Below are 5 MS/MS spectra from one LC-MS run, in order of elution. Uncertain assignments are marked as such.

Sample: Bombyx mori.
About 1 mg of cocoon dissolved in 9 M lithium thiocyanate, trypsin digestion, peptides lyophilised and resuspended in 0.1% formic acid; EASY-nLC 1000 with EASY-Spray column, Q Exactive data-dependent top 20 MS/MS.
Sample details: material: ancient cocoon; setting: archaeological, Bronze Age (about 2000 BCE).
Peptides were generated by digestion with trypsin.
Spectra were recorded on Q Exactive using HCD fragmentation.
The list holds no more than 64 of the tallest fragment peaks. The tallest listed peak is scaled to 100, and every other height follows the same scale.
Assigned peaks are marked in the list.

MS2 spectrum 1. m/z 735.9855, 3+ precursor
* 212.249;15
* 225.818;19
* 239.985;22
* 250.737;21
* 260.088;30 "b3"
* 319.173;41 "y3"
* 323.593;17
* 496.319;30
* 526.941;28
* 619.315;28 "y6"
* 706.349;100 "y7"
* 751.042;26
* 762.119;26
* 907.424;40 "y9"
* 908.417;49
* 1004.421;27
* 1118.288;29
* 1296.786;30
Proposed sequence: DGSVSTTGSSSNTDSNSNSVGSR via the M+3 peak (60%)

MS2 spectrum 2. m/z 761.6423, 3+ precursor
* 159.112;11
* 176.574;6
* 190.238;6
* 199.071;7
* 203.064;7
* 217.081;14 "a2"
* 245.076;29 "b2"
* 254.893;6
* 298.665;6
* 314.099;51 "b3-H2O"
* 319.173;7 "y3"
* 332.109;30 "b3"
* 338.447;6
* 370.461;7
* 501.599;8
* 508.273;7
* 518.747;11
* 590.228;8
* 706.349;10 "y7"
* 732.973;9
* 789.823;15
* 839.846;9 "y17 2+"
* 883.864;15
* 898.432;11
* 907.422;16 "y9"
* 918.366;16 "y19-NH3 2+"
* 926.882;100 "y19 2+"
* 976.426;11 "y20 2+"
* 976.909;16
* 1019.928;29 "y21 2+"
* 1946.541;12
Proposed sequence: DESVSSTGSSSNTDSNSNSVGSR plus a sodium ion in place of a proton (+21.982 Da), site not determined (40%)

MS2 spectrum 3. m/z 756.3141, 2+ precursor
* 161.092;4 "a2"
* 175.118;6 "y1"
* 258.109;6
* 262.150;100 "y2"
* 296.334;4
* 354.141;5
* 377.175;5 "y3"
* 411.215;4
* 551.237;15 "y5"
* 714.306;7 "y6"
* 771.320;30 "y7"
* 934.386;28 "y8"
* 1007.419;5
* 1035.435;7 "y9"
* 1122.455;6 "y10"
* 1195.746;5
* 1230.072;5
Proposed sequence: TSGGSSTYGYSSN(+0.98)SR (99%)
PTMs: deamidation on N13
Precursor error: -2.3 ppm

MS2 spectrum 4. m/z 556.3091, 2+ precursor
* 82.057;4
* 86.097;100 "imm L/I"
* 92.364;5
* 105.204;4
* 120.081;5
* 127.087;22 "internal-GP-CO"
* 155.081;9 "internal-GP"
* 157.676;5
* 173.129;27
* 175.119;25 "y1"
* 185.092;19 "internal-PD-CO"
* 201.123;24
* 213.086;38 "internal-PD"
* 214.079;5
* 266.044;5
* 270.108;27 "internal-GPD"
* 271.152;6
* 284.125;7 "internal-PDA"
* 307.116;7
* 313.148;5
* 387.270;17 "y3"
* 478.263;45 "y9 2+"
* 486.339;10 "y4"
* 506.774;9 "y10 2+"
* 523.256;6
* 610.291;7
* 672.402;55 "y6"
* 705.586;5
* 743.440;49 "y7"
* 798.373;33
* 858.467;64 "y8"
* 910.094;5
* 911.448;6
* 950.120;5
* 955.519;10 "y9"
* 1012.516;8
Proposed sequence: VGPDADAVVIR (99%)
PTMs: none
Precursor error: +0.3 ppm
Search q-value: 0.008

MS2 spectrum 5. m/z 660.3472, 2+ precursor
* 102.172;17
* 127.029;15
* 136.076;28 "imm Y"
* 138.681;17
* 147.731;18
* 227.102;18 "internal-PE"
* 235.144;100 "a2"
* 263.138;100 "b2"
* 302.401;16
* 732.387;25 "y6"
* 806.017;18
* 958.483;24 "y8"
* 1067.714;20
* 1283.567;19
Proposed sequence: VYVPEPYPVEK (85%)
PTMs: none
Precursor error: -0.8 ppm
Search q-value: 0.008